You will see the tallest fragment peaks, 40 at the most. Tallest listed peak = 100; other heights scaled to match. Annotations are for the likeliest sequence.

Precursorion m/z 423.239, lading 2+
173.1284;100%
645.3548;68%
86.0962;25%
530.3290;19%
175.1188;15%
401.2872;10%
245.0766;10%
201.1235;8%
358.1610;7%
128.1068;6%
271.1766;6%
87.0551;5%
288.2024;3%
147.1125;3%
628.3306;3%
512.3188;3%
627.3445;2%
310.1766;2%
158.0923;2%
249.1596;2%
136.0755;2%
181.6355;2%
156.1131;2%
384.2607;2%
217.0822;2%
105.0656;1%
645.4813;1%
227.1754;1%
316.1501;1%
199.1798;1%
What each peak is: 173.1284 is a2; 645.3548 is y5; 86.0962 is Imm-L/I; 530.3290 is y4; 175.1188 is y1; 401.2872 is y3; 245.0766 is internal DE; 201.1235 is b2; 358.1610 is internal IDE; 271.1766 is y2-NH3; 288.2024 is y2; 628.3306 is y5-NH3; 512.3188 is y4-H2O; 627.3445 is y5-H2O; 158.0923 is y1-NH3; 384.2607 is y3-NH3; 217.0822 is internal DE-CO; 227.1754 is internal LL; 316.1501 is b3; 199.1798 is internal LL-CO
Matches:
#1 SIDELLR (0.99)
Modified residues: none
Molecular formula: C36H64N10O13
Backbone bonds with an ion: 5 of 6
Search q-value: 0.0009

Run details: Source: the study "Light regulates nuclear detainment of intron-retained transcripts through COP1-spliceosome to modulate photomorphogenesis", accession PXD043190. Taxon: Arabidopsis thaliana. Recorded for this sample: genotype: DCS1 overexpression (YFP tag); treatment: immunoprecipitation bait DCS1 (YFP tag). Digestion enzyme: trypsin. Instrument: Orbitrap Fusion; fragmentation: HCD.